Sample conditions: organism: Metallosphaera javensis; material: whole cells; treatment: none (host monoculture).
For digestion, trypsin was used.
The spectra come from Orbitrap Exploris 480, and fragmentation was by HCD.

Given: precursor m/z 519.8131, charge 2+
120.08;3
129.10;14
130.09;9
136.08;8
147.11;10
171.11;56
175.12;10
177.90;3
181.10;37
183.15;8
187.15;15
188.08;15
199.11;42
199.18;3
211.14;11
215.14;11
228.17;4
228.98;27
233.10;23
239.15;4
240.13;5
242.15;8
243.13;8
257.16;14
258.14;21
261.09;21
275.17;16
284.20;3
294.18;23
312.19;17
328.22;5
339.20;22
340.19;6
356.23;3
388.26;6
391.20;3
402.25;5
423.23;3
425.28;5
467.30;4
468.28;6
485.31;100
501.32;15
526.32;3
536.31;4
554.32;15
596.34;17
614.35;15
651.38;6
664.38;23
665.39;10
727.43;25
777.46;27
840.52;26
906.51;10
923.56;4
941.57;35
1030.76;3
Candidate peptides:
1. PTLLEPLQK - about even
2. PTLLEPIQK - about even
Measured neutral mass: 1037.612 Da
Fragment assignments for the leading candidate: 129.10 (y1-H2O+); 130.09 (y1-NH3+); 147.11 (y1+); 171.11 (a2+); 181.10 (b2-H2O+); 183.15 (internal PL-CO); 187.15 (internal TL-CO); 199.11 (b2+); 211.14 (internal PL); 215.14 (internal TL); 242.15 (internal LQ); 243.13 (internal LE); 257.16 (y2-H2O+); 258.14 (y2-NH3+); 275.17 (y2+); 284.20 (a3+); 294.18 (b3-H2O+); 312.19 (b3+); 328.22 (internal TLL); 339.20 (internal PLQ); 340.19 (internal LEP); 388.26 (y3+); 425.28 (b4+); 467.30 (y4-H2O+); 468.28 (y4-NH3+); 485.31 (y4+); 526.32 (a5+); 536.31 (b5-H2O+); 554.32 (b5+); 596.34 (y5-H2O+); 614.35 (y5+); 651.38 (b6+); 727.43 (y6+); 840.52 (y7+); 923.56 (y8-H2O+); 941.57 (y8+)